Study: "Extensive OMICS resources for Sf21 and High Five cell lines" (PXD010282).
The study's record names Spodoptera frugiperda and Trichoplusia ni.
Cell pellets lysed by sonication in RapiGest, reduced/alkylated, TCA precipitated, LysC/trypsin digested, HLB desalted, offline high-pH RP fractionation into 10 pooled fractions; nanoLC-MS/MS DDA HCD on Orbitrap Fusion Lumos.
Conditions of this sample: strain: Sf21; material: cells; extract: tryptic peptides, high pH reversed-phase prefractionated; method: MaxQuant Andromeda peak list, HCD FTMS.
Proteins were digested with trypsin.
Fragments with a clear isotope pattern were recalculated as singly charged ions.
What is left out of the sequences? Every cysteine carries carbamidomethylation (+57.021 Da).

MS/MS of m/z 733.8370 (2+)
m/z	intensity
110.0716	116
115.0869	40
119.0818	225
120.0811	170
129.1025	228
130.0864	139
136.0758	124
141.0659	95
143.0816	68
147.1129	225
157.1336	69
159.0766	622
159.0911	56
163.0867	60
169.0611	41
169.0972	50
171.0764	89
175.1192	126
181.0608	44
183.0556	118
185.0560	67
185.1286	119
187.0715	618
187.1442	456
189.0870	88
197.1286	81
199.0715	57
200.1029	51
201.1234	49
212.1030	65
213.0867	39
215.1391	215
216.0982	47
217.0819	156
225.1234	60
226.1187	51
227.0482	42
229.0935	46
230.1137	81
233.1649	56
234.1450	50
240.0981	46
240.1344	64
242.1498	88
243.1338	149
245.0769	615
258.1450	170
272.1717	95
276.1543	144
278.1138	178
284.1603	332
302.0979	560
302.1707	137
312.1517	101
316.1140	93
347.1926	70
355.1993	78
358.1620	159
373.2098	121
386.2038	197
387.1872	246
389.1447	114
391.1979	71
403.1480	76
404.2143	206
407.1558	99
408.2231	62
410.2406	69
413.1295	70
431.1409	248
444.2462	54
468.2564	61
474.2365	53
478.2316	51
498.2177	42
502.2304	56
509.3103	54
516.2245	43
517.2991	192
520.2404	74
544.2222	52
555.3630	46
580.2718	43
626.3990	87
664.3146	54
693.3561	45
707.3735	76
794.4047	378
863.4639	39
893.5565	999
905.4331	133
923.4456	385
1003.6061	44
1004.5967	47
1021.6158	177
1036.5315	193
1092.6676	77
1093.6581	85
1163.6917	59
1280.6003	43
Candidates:
* DADELESW[Trp->Kynurenin]IQEK, probability 0.90
PTMs: oxidation to kynurenine on W8; Theoretical neutral mass: 1465.6573 Da; Mass error: +1.5 ppm; Matched intensity: 43%; Bond coverage: 10 of 11; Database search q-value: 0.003; Residues the ladder does not order: D1-A2
Annotated peaks:
y1-18 129.1025
y1-17 130.0864
y1 147.1129
a2 159.0766
Imm-W 159.0911
b2-18 169.0611
b2 187.0715
y2-18 258.1450
y2 276.1543
b3 302.0979
ADE internal 316.1140
DEL internal 358.1620
y3-18 386.2038
y3-17 387.1872
ESW[Trp->Kynurenin]-18 internal 389.1447
SW[Trp->Kynurenin]I internal 391.1979
a4 403.1480
y3 404.2143
ESW[Trp->Kynurenin] internal 407.1558
b4-18 413.1295
b4 431.1409
y4 517.2991
LESW[Trp->Kynurenin] internal 520.2404
b5 544.2222
y5 707.3735
y6 794.4047
y7-18 905.4331
y7 923.4456
y8 1036.5315
y10 1280.6003